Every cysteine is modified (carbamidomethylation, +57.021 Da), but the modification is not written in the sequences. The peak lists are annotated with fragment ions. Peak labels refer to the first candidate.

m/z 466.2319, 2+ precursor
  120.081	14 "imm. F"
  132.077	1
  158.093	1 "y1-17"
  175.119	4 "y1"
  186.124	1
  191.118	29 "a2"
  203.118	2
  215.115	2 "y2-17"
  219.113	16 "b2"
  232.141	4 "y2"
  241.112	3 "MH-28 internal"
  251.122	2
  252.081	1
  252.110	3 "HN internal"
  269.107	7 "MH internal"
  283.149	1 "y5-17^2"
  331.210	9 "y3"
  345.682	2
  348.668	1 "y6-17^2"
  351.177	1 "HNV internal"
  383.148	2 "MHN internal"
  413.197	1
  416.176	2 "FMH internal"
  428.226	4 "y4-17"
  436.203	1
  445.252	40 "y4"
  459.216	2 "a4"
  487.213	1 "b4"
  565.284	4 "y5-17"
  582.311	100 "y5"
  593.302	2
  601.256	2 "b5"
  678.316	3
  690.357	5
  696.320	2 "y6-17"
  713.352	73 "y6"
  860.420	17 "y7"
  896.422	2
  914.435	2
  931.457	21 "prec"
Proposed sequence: AFMHNVGR - high, 99%
Calculated mass: 930.4494 Da | Precursor mass error: -0.2 ppm | Share of listed intensity explained: 93% | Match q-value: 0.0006 | Precursor neutral mass: 930.449 Da

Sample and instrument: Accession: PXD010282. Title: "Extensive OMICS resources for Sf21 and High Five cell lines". Organisms in this study: Spodoptera frugiperda and Trichoplusia ni. Experimental condition: strain: High Five; material: cells; extract: tryptic peptides, high pH reversed-phase prefractionated; method: MaxQuant Andromeda peak list, HCD FTMS. The peptides result from digestion with trypsin. Fragment peaks have been charge-reduced to 1+ wherever their charge could be determined.